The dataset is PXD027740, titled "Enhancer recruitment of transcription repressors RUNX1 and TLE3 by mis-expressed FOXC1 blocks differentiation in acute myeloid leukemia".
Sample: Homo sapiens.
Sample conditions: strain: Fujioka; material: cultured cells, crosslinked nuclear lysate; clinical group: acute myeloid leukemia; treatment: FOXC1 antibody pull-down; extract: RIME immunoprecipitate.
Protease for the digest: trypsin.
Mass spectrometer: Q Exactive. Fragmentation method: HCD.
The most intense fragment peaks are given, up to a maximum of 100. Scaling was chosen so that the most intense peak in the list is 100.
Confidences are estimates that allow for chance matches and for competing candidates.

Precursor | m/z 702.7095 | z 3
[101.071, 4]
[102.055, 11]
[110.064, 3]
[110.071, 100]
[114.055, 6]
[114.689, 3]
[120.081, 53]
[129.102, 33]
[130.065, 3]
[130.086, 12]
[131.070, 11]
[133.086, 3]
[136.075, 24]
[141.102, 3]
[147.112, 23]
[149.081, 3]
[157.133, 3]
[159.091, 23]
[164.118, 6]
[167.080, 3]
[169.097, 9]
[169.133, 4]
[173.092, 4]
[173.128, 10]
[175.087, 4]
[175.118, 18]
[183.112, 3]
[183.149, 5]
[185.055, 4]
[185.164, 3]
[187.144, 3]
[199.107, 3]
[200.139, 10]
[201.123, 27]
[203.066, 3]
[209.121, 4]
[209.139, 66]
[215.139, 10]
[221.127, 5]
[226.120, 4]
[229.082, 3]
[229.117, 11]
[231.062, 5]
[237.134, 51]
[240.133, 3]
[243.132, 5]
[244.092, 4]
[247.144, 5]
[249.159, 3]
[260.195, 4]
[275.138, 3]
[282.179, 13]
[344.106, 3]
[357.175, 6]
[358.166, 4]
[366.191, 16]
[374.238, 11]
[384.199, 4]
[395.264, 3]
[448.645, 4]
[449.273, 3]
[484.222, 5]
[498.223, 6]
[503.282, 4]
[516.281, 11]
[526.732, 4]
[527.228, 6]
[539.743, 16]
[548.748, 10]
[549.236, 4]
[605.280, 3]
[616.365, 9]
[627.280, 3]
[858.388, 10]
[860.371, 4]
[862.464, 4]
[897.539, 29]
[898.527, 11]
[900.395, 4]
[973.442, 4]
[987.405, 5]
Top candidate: HVFWGSGSHTLPALLENLK
Confidence: very high, 99%
Theoretical neutral mass: 2105.1058 Da; Error: +0.4 ppm; Cleavages seen: 11 of 18; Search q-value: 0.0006; Precursor neutral mass: 2105.107 Da; Residues whose order the peaks leave open: H1-V2, W4-S8, P12-L14
Ions assigned: {"110.071": "immonium H", "209.139": "a2+", "120.081": "immonium F", "237.134": "b2+", "129.102": "y1-H2O+", "897.539": "y8+", "159.091": "immonium W", "147.112": "y1+", "366.191": "b3-H2O+", "539.743": "b10-H2O++", "282.179": "int(LPA)", "130.086": "y1-NH3+", "102.055": "immonium E", "374.238": "y3+", "858.388": "b8+", "548.748": "b10++", "215.139": "int(TL)", "169.097": "int(PA)", "616.365": "y5+", "498.223": "b9++", "357.175": "int(LEN)", "243.132": "int(LE)", "247.144": "int(VF)", "503.282": "y4+", "244.092": "int(EN)", "260.195": "y2+", "384.199": "b3+", "110.064": "b2-H2O++", "141.102": "int(PA-CO)", "395.264": "int(LPAL)", "187.144": "int(TL-CO)", "449.273": "y8++"}